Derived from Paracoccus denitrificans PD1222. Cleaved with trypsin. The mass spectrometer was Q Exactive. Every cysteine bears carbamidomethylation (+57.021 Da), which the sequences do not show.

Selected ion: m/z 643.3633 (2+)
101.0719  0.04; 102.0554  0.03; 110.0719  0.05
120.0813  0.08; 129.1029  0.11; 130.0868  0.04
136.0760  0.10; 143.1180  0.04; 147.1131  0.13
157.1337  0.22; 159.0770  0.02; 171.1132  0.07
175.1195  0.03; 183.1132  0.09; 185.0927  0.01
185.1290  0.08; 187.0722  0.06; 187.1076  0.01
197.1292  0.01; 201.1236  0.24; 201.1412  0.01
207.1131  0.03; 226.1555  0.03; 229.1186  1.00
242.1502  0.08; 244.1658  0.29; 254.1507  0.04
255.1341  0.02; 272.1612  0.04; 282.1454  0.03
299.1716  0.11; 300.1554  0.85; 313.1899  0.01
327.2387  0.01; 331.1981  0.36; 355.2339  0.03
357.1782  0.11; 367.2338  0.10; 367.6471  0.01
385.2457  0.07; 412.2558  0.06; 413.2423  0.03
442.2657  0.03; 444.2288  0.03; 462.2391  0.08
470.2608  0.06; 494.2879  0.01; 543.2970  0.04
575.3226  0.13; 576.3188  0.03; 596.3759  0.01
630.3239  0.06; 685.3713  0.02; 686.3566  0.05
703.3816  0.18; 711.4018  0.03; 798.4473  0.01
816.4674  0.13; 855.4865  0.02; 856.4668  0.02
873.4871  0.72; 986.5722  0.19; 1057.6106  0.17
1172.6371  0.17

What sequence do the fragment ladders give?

The precursor appears at m/z 643.3633 with charge 2+; its neutral mass is 1284.712 Da.

y series | from C-terminus | start H2O + H+ (19.018):
y1 147.1131: +128.0953 = K
y2 244.1658: +97.0527 = P
y3 331.1981: +87.0323 = S
y4 462.2391: +131.0410 = M
y5 575.3226: +113.0835 = L/I
y6 703.3816: +128.0590 = Q
y7 816.4674: +113.0858 = L/I
y8 873.4871: +57.0197 = G
y9 986.5722: +113.0851 = L/I
y10 1057.6106: +71.0384 = A
y11 1172.6371: +115.0265 = D
From the final y ion to the full peptide (MH+): 113.08 = L/I

Reading from the N-terminal end, the b series starts at a proton (1.007):
b2 229.1186: +228.1113 = a gap, perhaps D + L/I, or E + V, or M + P
b3 300.1554: +71.0368 = A
b4 413.2423: +113.0869 = L/I
b5 470.2608: +57.0185 = G
b7 711.4018: +241.1410 = a gap, perhaps L/I + Q

Peptide match IDALGLQLMSPK; calc. mass 1284.711 Da. Caveat: nothing in these steps tells L from I.

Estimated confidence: very strong
Fragment annotation: 229.1186 = b2; 300.1554 = b3; 873.4871 = y8; 331.1981 = y3; 244.1658 = y2; 201.1236 = a2; 157.1337 = internal-AL-CO; 986.5722 = y9; 703.3816 = y6; 1172.6371 = y11; 1057.6106 = y10; 575.3226 = y5; 816.4674 = y7; 147.1131 = y1; 129.1029 = y1-H2O; 357.1782 = internal-DALG; 299.1716 = internal-GLQ; 185.1290 = internal-AL; 462.2391 = y4; 242.1502 = internal-LQ; 171.1132 = internal-LG; 385.2457 = a4; 412.2558 = internal-LGLQ; 470.2608 = b5; 187.0722 = internal-DA; 686.3566 = y6-NH3; 143.1180 = internal-LG-CO; 101.0719 = imm. Q; 272.1612 = a3; 130.0868 = y1-NH3; 413.2423 = b4; 442.2657 = a5; 226.1555 = y2-H2O; 711.4018 = b7; 282.1454 = b3-H2O; 444.2288 = y4-H2O; 355.2339 = internal-LQL; 856.4668 = y8-NH3; 685.3713 = y6-H2O; 159.0770 = internal-DA-CO; 313.1899 = y3-H2O; 185.0927 = internal-SP